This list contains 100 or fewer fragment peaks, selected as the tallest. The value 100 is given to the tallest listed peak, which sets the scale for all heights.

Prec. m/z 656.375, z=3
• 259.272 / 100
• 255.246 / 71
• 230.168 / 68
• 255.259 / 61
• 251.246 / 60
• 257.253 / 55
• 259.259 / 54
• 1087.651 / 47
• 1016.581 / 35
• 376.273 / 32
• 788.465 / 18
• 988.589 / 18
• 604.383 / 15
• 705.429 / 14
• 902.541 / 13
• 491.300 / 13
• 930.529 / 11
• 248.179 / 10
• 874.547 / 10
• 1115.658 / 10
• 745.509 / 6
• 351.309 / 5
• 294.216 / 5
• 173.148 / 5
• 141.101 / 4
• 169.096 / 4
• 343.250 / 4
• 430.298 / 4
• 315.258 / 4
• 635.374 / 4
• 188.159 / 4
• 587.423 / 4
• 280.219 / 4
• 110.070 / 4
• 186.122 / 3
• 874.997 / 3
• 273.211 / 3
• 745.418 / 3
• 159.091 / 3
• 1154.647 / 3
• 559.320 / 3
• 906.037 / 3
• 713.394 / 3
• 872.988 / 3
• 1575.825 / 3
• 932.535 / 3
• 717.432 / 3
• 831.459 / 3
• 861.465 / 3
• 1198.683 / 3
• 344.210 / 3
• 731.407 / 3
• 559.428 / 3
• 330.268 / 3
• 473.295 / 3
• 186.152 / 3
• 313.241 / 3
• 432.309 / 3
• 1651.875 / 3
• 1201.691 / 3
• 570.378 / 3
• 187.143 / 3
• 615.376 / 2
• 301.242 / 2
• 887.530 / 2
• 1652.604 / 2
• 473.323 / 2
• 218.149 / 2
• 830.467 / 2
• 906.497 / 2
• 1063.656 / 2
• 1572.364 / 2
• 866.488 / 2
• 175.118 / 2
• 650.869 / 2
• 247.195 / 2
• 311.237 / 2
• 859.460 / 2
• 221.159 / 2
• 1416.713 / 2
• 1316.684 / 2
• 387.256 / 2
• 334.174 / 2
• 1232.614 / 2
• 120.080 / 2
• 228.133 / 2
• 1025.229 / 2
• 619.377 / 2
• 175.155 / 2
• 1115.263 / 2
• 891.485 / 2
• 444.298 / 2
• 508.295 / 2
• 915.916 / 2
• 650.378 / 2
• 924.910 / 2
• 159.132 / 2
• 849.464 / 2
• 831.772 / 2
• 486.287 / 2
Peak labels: y1+ at 376.27; y2+ at 491.30; y3+ at 604.38; y4+ at 705.43; b1+ at 587.42; b1++ at 294.22; b2++ at 387.26; b3+ at 902.54; b4+ at 1016.58; b5+ at 1115.66; y4-H2O++ at 344.21; y5-CH4SO+ at 788.47; y6-CH4SO+ at 887.53; b6-CH4SO+ at 1198.68; a1+ at 559.43; a2+ at 745.51; a3+ at 874.55; a4+ at 988.59; precursor-H2O+++ at 650.38; imm. W at 159.09; cleaved tag at 230.17
Sequences that fit:
- (+229.16)-K(+229.16)WENVM(+15.99)TIDK(+229.16) [0.80]
- (+229.16)-K(+229.16)WENVM(+15.99)TLDK(+229.16) [0.20]
The sequence fits with Ile and with Leu.
Neutral mass: 1966.103 Da

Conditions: Sampled organism(s): Mytilus galloprovincialis. Sample details: material: oocytes; multiplexed conditions: seawater control, DMSO 1.5 M, ethylene glycol 1.5 M, each cryoprotectant with flash freezing or monitored slow freezing; fraction: 7. The sample was digested using trypsin. Spectrometer: LTQ Orbitrap Elite.